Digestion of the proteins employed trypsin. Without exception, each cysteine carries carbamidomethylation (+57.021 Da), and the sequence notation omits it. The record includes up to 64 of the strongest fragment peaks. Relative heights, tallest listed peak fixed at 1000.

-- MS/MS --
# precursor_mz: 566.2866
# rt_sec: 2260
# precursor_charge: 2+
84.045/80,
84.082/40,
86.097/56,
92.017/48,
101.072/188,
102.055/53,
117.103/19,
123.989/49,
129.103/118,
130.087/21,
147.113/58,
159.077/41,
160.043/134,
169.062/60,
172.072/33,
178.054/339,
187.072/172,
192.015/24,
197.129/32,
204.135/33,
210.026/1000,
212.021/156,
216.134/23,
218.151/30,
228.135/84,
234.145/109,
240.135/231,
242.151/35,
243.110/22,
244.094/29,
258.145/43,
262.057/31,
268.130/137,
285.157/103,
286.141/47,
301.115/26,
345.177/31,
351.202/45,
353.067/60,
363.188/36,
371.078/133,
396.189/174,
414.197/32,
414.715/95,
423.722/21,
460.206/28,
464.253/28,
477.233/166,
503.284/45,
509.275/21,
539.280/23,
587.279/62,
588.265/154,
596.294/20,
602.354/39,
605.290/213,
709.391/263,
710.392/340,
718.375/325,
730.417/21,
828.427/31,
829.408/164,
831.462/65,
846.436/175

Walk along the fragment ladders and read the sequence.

In neutral form, the 2+ precursor at m/z 566.2866 has a mass of 1130.559 Da.

y series | from C-terminus | start H2O + H+ (19.018):
y1 147.113: +128.095 = K
y2 234.145: +87.032 = S
y3 363.188: +129.043 = E
y4 477.233: +114.045 = N
y5 605.290: +128.057 = Q
y6 718.375: +113.085 = L/I
y7 846.436: +128.061 = Q
From the last y ion up to MH+: 285.13 = a mass that would fit E + R, or V + W

From the N-terminus, the b series, with one proton (1.007) as its origin:
b? 187.072: +186.065 = a mass that would fit W, or A + D, or E + G
b? 286.141: +99.069 = V
b? 414.197: +128.056 = Q

Combined: {186.065}VQLQNESK. These steps give only the mass of each gap. I and L are not distinguished.

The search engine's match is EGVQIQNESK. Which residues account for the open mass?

186.065 Da is EG, whose residues add up to 186.064.
The peptide's calculated mass is 1130.557 Da.

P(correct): 0.99
Peak assignments: imm(E-H2O) 84.045, imm(K-NH3) 84.082, imm(L/I) 86.097, imm(Q) 101.072, a1 102.055, y1-H2O 129.103, y1-NH3 130.087, y1 147.113, a2 159.077, b2-H2O 169.062, b2 187.072, y2-H2O 216.134, y2 234.145, a3 258.145, b3-H2O 268.130, internal-GVQ 285.157, b3 286.141, y3-H2O 345.177, y3 363.188, b4-H2O 396.189, b4 414.197, y7-H2O++ 414.715, y7++ 423.722, y4-NH3 460.206, y8-H2O++ 464.253, y4 477.233, b5-H2O 509.275, y5-H2O 587.279, y5-NH3 588.265, y5 605.290, y6 718.375, y7-H2O 828.427, y7-NH3 829.408, y7 846.436
Probable second peptide in the scan: NGETQVGEVAK (2+), giving b2 172.072, y2 218.151, b3 301.115, y5 503.284, y6 602.354, y8 831.462